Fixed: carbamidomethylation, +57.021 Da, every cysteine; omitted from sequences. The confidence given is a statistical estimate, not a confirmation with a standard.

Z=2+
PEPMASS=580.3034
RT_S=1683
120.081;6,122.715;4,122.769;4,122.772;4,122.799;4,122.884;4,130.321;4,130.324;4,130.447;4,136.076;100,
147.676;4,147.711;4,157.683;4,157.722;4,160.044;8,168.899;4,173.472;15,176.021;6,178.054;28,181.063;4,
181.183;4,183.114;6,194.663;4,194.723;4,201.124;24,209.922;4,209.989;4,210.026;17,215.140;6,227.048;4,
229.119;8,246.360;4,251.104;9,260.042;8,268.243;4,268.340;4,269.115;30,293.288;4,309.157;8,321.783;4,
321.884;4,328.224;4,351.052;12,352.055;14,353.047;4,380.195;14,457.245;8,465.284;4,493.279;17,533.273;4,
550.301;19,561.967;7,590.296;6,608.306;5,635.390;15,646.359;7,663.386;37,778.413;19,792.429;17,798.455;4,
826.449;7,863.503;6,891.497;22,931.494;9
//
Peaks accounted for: {"y2 +YS": 269.115, "y9": 931.494, "b2 +EV": 229.119, "b6": 608.306, "b8 +LG": 778.413, "b9 +L": 891.497, "y2-H2O": 251.104, "b6-H2O": 590.296, "a2": 201.124, "a9": 863.503, "int PPN": 309.157, "int PPNA": 380.195, "int PPNAL": 493.279, "int PPNALG": 550.301, "immonium Y": 136.076}
Putative IDs: {"EVPPNALGLYS": 0.50}
Observed mass: 1158.592 Da

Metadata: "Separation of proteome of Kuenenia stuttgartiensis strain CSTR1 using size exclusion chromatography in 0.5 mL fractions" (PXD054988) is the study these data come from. The sample derives from Candidatus Kuenenia stuttgartensis. French press lysis, SEC (Superdex 200, 100 mM ammonium bicarbonate), GAPDH internal standard, DTT/IAA, trypsin digestion, C18 desalting, nano-LC-MS/MS on Orbitrap Fusion, 60 min gradient. Sample details: run type: fraction series; strain: CSTR1; material: cell extract; extract: size exclusion fraction F4 (0.5 mL); fraction: F4. Digestion: trypsin. MS instrument: Orbitrap Fusion | fragmentation: HCD.